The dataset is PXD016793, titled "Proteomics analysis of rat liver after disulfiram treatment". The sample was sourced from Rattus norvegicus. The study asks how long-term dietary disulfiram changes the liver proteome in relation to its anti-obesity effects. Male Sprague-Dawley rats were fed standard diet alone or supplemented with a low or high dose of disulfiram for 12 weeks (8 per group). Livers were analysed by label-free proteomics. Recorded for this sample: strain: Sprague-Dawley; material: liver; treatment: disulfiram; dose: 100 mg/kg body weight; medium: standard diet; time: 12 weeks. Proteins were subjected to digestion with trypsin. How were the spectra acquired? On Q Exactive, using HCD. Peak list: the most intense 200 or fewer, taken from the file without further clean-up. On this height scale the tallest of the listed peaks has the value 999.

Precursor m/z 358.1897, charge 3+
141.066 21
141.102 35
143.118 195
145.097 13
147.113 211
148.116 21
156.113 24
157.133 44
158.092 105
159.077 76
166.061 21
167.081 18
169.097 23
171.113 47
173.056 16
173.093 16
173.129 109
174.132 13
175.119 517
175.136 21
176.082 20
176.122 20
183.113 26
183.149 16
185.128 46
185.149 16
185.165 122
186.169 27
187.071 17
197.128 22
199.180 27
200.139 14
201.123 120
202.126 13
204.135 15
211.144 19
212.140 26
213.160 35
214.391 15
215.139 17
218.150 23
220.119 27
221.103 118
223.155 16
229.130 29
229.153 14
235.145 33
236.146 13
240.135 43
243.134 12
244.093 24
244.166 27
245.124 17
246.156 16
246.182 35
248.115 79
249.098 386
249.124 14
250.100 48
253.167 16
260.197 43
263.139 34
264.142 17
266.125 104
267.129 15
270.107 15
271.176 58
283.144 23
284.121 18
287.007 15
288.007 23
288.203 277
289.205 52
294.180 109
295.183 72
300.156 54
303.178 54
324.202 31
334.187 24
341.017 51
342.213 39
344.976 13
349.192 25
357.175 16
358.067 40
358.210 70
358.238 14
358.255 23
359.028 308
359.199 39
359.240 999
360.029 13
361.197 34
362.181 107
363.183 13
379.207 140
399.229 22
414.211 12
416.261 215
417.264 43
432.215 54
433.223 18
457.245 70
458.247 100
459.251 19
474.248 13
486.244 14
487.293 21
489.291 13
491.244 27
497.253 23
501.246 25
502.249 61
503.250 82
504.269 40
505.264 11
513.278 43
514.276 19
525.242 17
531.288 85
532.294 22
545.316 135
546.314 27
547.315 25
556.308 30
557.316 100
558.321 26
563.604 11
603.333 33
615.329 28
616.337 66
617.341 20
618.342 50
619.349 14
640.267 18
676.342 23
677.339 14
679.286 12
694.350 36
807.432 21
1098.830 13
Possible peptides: {"QHIYDGALR": "99%"}
Mods: none
Molecular formula: C47H73N15O14
Theoretical neutral mass: 1071.5461 Da
Share of listed intensity explained: 34%
Cleavages seen: 6 of 8
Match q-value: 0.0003
Protein: Mannosyl-oligosaccharide glucosidase (Mogs, O88941)
Location: 158-166
Species: Rattus norvegicus
Residues the ladder does not order: Q1-H2, G6-A7
Interpreted peaks: 175.12 y1, 249.10 b2-NH3, 288.20 y2, 416.26 y4, 379.21 b3, 362.18 b3-NH3, 158.09 y1-NH3, 266.13 b2, 531.29 y5, 248.12 b2-H2O, 271.18 y2-NH3, 289.21 y2 M+1, 250.10 b2-NH3 M+1, 185.13 internal AL, 157.13 internal AL-CO, 417.26 y4 M+1, 513.28 y5-H2O, 342.21 y3-NH3, 694.35 y6, 361.20 b3-H2O, 244.09 internal DGA, 676.34 y6-H2O, 532.29 y5 M+1, 807.43 y7, 176.12 y1 M+1, 514.28 y5-H2O M+1, 640.27 b5-NH3, 525.24 b4-NH3, 173.06 internal DG, 357.18 internal DGAL, 267.13 b2 M+1, 677.34 y6-H2O M+1, 363.18 b3-NH3 M+1, 414.21 internal HIY